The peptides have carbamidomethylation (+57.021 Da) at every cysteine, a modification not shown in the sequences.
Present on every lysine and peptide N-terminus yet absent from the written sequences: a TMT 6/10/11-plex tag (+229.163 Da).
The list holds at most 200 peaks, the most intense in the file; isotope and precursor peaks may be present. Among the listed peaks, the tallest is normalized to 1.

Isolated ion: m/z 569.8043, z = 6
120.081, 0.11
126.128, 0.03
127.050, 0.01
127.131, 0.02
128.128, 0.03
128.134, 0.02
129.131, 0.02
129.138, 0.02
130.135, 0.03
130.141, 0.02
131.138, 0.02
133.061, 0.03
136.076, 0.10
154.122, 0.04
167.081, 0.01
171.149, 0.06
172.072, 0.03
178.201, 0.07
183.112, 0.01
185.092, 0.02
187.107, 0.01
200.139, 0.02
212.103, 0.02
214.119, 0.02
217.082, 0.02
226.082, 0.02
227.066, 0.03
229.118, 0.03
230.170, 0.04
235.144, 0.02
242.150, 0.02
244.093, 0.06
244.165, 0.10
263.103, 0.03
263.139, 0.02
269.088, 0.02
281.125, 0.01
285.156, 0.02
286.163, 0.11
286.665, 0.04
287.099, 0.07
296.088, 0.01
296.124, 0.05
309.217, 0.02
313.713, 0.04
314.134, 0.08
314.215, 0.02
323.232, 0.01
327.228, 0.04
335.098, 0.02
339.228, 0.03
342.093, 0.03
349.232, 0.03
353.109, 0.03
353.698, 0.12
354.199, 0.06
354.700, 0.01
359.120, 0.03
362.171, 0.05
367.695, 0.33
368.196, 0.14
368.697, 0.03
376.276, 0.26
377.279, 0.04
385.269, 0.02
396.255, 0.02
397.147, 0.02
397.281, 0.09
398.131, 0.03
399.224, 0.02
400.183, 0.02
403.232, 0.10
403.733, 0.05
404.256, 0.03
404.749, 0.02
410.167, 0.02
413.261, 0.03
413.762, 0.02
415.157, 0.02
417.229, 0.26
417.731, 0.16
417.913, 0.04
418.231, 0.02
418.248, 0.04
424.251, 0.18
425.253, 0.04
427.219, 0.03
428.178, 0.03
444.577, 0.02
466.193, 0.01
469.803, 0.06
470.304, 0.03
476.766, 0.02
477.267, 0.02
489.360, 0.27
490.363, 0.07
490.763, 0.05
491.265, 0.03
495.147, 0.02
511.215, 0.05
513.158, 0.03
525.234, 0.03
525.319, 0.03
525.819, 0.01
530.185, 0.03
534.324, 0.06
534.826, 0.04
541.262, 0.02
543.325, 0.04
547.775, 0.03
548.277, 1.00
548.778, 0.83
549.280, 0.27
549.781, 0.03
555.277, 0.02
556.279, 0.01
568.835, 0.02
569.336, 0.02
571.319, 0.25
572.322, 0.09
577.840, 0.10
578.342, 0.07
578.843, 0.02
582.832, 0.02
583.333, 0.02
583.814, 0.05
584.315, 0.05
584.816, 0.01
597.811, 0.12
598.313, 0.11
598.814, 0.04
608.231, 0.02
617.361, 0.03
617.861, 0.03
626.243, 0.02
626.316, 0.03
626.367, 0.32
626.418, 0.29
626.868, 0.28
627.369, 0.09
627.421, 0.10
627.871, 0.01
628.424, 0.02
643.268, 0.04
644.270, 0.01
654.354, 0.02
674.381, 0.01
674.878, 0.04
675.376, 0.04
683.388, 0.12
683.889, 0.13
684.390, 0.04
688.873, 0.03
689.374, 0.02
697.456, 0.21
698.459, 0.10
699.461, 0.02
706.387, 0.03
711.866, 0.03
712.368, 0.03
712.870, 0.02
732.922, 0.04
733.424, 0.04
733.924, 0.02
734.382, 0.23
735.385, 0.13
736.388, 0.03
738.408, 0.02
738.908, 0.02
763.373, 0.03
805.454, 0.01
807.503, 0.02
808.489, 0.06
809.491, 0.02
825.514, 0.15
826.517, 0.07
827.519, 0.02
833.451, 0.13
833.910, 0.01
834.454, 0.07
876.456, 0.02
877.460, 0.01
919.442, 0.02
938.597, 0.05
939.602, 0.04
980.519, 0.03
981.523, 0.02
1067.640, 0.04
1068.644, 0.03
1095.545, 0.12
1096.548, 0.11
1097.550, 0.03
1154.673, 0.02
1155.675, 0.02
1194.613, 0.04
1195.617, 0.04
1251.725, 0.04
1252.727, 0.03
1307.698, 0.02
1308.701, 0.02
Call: GHFYVFDVLDQDGNIVNPSEIQAHLK
Estimated confidence: 99%
Mods: only the fixed ones; Formula: C150[13C]8H239N37[15N]2O45; Theoretical neutral mass: 3412.7821 Da; Backbone bonds with an ion: 20 of 25; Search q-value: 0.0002; Protein's organism: Mus musculus; Order taken from the database: G1-H2, Q11-I15
Marked peaks:
- 376.28: y1 +K
- 489.36: y2 +L
- 626.42: y3 +H
- 313.71: y3(2+)
- 697.46: y4 +A
- 349.23: y4(2+)
- 825.51: y5 +Q
- 413.26: y5(2+)
- 938.60: y6 +I
- 469.80: y6(2+)
- 1067.64: y7 +E
- 534.32: y7(2+)
- 1154.67: y8 +S
- 577.84: y8(2+)
- 1251.73: y9 +P
- 626.37: y9(2+)
- 417.91: y9(3+)
- 683.39: y10(2+) +N
- 732.92: y11(2+) +V
- 424.25: b2 +GH
- 286.16: b3(2+) +F
- 734.38: b4 +Y
- 367.70: b4(2+)
- 833.45: b5 +V
- 417.23: b5(2+)
- 980.52: b6 +F
- 490.76: b6(2+)
- 1095.55: b7 +D
- 548.28: b7(2+)
- 1194.61: b8 +V
- 597.81: b8(2+)
- 1307.70: b9 +L
- 654.35: b9(2+)
- 711.87: b10(2+) +D
- 808.49: y5-17
- 404.75: y5-17(2+)
- 525.32: y7-18(2+)
- 617.36: y9-18(2+)
- 674.38: y10-18(2+)
- 674.88: y10-17(2+)
- 396.26: a2
- 543.33: a3
- 706.39: a4
- 805.45: a5
- 167.08: internal PS-18
- 172.07: internal GN
- 185.09: internal PS
- 212.10: internal NP
- 214.12: internal VN
- 217.08: internal SE
- 229.12: internal LD
- 235.14: internal YV-28
- 242.15: internal IQ
- 244.09: internal DQ
- 263.10: internal FD
- 263.14: internal YV
- 285.16: internal GNI
- 287.10: internal DGN
- 296.12: internal PSE-18
- 314.13: internal PSE
- 359.12: internal DQD
- 362.17: internal VFD
- 400.18: internal DGNI
- 415.16: internal QDGN
- 427.22: internal PSEI
- 428.18: internal NPSE
- 525.23: internal YVFD
- 555.28: internal PSEIQ
- 626.32: internal PSEIQA
- 120.08: imm F
- 136.08: imm Y
- 230.17: intact tag
- 126.13: tag reporter
- 127.13: tag reporter
- 128.13: tag reporter
- 128.13: tag reporter
- 129.13: tag reporter
- 129.14: tag reporter
- 130.14: tag reporter
- 130.14: tag reporter
- 131.14: tag reporter
- 286.67: b3(2+) iso1
- 314.22: y3(2+) iso1
- 368.20: b4(2+) iso1
- 368.70: b4(2+) iso2
- 377.28: y1 iso1
- 413.76: y5(2+) iso1
- 417.73: b5(2+) iso1
- 418.23: b5(2+) iso2
- 418.25: y9(3+) iso1
- 425.25: b2 iso1
- 470.30: y6(2+) iso1
- 490.36: y2 iso1
- 491.27: b6(2+) iso1
- 525.82: y7-18(2+) iso1
- 534.83: y7(2+) iso1
- 548.78: b7(2+) iso1
- 549.28: b7(2+) iso2
- 549.78: b7(2+) iso3
- 556.28: internal PSEIQ iso1
- 578.34: y8(2+) iso1
- 578.84: y8(2+) iso2
- 598.31: b8(2+) iso1
- 598.81: b8(2+) iso2
- 617.86: y9-18(2+) iso1
- 626.87: y9(2+) iso1
- 627.37: y9(2+) iso2
- 627.42: y3 iso1
- 627.87: y9(2+) iso3
- 628.42: y3 iso2
- 675.38: y10-17(2+) iso1
- 683.89: y10(2+) iso1
- 684.39: y10(2+) iso2
- 698.46: y4 iso1
- 699.46: y4 iso2
- 712.37: b10(2+) iso1
- 712.87: b10(2+) iso2
- 733.42: y11(2+) iso1
- 733.92: y11(2+) iso2
- 735.39: b4 iso1
- 736.39: b4 iso2
- 809.49: y5-17 iso1
- 826.52: y5 iso1
- 827.52: y5 iso2
- 834.45: b5 iso1
- 939.60: y6 iso1
- 981.52: b6 iso1
- 1068.64: y7 iso1
- 1096.55: b7 iso1
- 1097.55: b7 iso2
- 1155.68: y8 iso1
- 1195.62: b8 iso1
- 1252.73: y9 iso1
- 1308.70: b9 iso1

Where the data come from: The sample was sourced from Mus musculus. Sample conditions: run type: fraction series; material: liver; genotype: Hlcs floxed; time: 24 h fasted; tmt mix: eGFP-injected control and iCre-injected Hlcs liver knockout; fraction: 7. Protease used: trypsin. Acquisition: HCD on Orbitrap Fusion Lumos.